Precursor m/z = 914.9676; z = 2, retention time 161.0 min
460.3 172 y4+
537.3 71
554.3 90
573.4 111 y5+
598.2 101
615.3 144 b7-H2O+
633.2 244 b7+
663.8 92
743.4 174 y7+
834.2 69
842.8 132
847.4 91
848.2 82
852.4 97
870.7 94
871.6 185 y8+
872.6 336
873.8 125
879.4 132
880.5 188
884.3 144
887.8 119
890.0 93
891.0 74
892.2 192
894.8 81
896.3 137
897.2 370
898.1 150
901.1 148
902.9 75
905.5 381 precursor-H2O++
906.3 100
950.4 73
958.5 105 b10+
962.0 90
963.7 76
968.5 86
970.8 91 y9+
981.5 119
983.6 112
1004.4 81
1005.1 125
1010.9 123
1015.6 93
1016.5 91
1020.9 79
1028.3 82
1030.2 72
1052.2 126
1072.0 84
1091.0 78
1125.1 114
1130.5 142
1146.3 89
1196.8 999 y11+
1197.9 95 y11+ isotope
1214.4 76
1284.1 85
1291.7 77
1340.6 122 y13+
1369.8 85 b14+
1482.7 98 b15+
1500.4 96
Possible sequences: {"SANDTGSPEVQVALLTAR": "99%"}
Mods: none; Elemental formula: C76H129N23O29; Theoretical neutral mass: 1827.9327 Da; Precursor error: -6.6 ppm; Observed mass: 1827.921 Da

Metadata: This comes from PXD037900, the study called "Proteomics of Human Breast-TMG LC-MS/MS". Experimental condition: organism: Homo sapiens; material: decellularized breast tissue extracellular matrix; method: nanoLC-MS/MS, LTQ-Orbitrap Elite. Proteolysis: trypsin. The peptide ions were fragmented by CID. MS2 resolution: low (0.5 m/z tolerance).